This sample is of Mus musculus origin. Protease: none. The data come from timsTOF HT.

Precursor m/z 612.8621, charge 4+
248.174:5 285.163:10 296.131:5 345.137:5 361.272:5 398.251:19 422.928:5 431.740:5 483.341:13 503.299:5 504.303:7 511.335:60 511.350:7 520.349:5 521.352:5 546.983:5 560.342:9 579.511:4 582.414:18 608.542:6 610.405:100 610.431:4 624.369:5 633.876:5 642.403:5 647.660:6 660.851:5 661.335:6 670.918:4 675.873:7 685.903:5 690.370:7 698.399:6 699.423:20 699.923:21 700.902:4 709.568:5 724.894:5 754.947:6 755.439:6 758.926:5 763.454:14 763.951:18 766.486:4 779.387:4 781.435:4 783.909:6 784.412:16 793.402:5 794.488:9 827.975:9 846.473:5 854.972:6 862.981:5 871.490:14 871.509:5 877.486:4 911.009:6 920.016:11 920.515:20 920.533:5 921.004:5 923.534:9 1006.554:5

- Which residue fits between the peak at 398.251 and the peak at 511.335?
  The gap comes to 113.084. The residue that fits is leucine or isoleucine (L/I), residue mass 113.084.

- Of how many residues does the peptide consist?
  Residues: 22.

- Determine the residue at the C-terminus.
  The residue is leucine or isoleucine (L/I).

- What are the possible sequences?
  RQLIVPSEQGGALSRHAKKLFL, very high

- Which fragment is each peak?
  {"b2": 285.163, "b3": 398.251, "a4": 483.341, "b4": 511.335, "y4": 520.349, "b5": 610.405, "y11^2": 642.403, "y12^2": 670.918, "y13^2": 699.423, "y13^2 13C": 699.923, "y14-NH3^2": 754.947, "y14^2": 763.454, "y14^2 13C": 763.951, "b7": 794.488, "y15^2": 827.975, "y16-NH3^2": 862.981, "y16^2": 871.490, "y17-H2O^2": 911.009, "y17^2": 920.016, "y17^2 13C": 920.515, "b8": 923.534}

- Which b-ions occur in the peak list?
  b2, b3, b4, b5, b7 and b8.

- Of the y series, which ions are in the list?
  y4, y11, y12, y13, y14, y15, y16 and y17.